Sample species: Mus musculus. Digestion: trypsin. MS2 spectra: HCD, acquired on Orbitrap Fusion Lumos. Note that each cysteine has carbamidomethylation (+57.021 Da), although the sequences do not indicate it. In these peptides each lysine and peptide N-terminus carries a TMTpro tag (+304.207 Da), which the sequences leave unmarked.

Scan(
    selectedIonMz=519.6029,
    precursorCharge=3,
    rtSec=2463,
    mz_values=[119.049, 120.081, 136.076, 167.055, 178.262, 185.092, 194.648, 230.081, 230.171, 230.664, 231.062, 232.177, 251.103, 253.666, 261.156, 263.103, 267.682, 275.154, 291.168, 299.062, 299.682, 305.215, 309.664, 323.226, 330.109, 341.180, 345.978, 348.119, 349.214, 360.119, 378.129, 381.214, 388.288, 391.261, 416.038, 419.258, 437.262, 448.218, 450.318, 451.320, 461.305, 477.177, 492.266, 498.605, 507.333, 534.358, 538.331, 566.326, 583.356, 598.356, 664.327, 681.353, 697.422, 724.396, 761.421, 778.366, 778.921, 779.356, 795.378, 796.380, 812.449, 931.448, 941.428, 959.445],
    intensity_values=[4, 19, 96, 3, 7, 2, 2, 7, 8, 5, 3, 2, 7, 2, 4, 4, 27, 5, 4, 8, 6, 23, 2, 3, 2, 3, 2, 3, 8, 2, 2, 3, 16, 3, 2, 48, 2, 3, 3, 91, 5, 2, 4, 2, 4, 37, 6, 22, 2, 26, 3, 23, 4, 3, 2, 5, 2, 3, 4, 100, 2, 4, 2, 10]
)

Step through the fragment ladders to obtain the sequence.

The precursor appears at m/z 519.6029 with charge 3+; its neutral mass is 1555.787 Da.

Take water plus a proton (19.018) as the start and read the y series from the C-terminus:
y1 451.320: +432.302 = K(+304.21)
y2 598.356: +147.036 = M(+15.99)
y3 761.421: +163.065 = Y
Last y -> MH+ (whole peptide): 795.37 = an open gap

In the b series, reading runs from the N-terminus and begins at a proton (1.007):
b1 419.258: +418.251 = N with the terminal +304.21
b2 566.326: +147.068 = F
b3 681.353: +115.027 = D
b4 796.380: +115.027 = D
b5 959.445: +163.065 = Y
Step from the last b ion to MH+ less water: 579.34 = tentatively K(+304.21) + M(+15.99), order unknown

Match: NFDDYM(ox)K, calculated mass 1555.784 Da.

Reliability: secure
Marked peaks:
120.081	immonium F
136.076	immonium Y
231.062	int DD
263.103	int FD
267.682	y2-CH4SO++
291.168	y2-NH3++
299.682	y2++
305.215	tag ion
349.214	y3-CH4SO++
378.129	int FDD
381.214	y3++
391.261	a1
419.258	b1
451.320	y1
534.358	y2-CH4SO
538.331	a2
566.326	b2
598.356	y2
664.327	b3-NH3
681.353	b3
697.422	y3-CH4SO
761.421	y3
778.366	b4-H2O
779.356	b4-NH3
796.380	b4
812.449	y4-CH4SO
931.448	a5
941.428	b5-H2O
959.445	b5